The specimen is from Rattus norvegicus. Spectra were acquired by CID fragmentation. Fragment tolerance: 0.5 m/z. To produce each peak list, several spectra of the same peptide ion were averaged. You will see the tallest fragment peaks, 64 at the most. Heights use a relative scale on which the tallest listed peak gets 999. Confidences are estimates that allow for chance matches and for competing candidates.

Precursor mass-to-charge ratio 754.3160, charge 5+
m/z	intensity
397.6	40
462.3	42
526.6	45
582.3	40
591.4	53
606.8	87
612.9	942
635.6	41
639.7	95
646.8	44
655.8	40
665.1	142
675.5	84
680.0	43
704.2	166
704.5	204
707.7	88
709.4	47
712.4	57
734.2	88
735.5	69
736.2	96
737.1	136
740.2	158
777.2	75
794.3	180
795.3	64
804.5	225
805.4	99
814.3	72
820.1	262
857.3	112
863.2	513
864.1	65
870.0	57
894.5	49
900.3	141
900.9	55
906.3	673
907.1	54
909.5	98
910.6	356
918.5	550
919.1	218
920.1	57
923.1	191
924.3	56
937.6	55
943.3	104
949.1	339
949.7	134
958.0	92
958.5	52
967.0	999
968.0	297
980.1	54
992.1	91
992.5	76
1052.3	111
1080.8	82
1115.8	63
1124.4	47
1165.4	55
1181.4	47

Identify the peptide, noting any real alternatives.
  Q(pyro)EAHSEEEEEEEEGHGLPMSLEDEEEEEKDKK	0.99

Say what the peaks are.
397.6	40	b7²⁺
462.3	42	b8²⁺
526.6	45	b9²⁺
582.3	40	?
591.4	53	?
606.8	87	?
612.9	942	?
635.6	41	?
639.7	95	y10²⁺
646.8	44	?
655.8	40	b11²⁺
665.1	142	b6
675.5	84	?
680.0	43	?
704.2	166	?
704.5	204	y11²⁺
707.7	88	?
709.4	47	?
712.4	57	?
734.2	88	y19³⁺
735.5	69	?
736.2	96	?
737.1	136	?
740.2	158	?
777.2	75	?
794.3	180	b7
795.3	64	b7+i
804.5	225	?
805.4	99	?
814.3	72	?
820.1	262	y21³⁺
857.3	112	?
863.2	513	y22³⁺
864.1	65	?
870.0	57	?
894.5	49	?
900.3	141	?
900.9	55	?
906.3	673	y23³⁺ or b8-NH3
907.1	54	?
909.5	98	?
910.6	356	b16²⁺
918.5	550	y15²⁺
919.1	218	?
920.1	57	?
923.1	191	b8
924.3	56	?
937.6	55	?
943.3	104	?
949.1	339	y24³⁺
949.7	134	?
958.0	92	b17-H2O²⁺
958.5	52	?
967.0	999	b17²⁺
968.0	297	?
980.1	54	?
992.1	91	y25³⁺ or b26-H2O³⁺
992.5	76	?
1052.3	111	b9
1080.8	82	b19²⁺
1115.8	63	?
1124.4	47	b20²⁺
1165.4	55	?
1181.4	47	b10

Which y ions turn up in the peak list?
y10, y11, y15, y19, y21, y22 and y24.

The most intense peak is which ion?
m/z 967.0 is labelled b17²⁺, which refers to the first 17 residues (QEAHSEEEEEEEEGHGL), charge 2+.

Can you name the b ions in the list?
b6, b7, b8, b9, b10, b11, b16, b17, b19 and b20.